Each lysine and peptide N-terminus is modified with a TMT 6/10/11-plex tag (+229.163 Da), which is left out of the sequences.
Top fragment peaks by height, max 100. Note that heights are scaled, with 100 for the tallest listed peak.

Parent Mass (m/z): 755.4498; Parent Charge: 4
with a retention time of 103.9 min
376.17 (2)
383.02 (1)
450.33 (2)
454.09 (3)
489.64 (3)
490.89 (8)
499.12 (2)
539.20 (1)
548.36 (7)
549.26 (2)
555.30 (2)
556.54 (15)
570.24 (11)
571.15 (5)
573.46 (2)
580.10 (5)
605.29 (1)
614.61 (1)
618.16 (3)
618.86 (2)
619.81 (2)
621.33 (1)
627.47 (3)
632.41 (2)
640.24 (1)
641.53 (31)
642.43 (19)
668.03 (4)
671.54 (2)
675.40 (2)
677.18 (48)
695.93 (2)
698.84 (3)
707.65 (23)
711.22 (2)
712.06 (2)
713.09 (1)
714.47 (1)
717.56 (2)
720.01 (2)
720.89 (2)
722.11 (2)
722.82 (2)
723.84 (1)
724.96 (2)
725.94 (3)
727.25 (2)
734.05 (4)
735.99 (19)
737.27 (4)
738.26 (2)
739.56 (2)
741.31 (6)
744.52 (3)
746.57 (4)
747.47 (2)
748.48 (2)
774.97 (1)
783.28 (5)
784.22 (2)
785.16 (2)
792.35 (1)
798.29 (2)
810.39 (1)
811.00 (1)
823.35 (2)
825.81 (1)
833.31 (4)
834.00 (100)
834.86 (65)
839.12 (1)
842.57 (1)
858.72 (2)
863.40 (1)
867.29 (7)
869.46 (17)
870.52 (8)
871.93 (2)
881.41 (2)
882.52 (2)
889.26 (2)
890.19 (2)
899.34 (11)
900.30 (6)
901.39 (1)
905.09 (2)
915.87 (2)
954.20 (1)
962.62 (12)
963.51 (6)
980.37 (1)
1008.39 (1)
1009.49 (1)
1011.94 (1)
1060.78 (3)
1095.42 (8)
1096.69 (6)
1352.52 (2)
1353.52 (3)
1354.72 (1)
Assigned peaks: y11(2+) 834.00, b10(2+) 677.18, b9(2+) 641.53, y15(3+) 707.65, y9(2+) 735.99, y12(2+) 869.46, y11(3+) 556.54, y13(2+) 962.62, b3 570.24, b6 899.34, b8 1095.42, b6+i 900.30, b3+i 571.15, y15(2+) 1060.78
Possible sequences:
1) NILPMTPVWAPVPNLNADLKK - 0.99
Modifications: only the fixed ones; Elemental formula: C132[13C]12H235N30[15N]3O34S; Theoretical neutral mass: 3017.7709 Da; Intensity explained: 52%; Backbone bonds with an ion: 6 of 20; Source protein: Protein transport protein Sec24B (SEC24B, O95487); Location: 532-552; Neutral mass: 3017.770 Da

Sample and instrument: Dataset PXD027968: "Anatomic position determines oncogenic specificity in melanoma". The origin of the sample is Homo sapiens. Recorded for this sample: strain: WM3918; material: melanoma cells; genotype: CRKL overexpression; extract: anti-V5 immunoprecipitation; multiplexed groups: V5-tagged CRKL bait (6 replicates) and untagged CRKL control (5 replicates). Digest: trypsin. Setup: Orbitrap Fusion Lumos, CID. Fragment masses are of low resolution, good to about 0.5 m/z.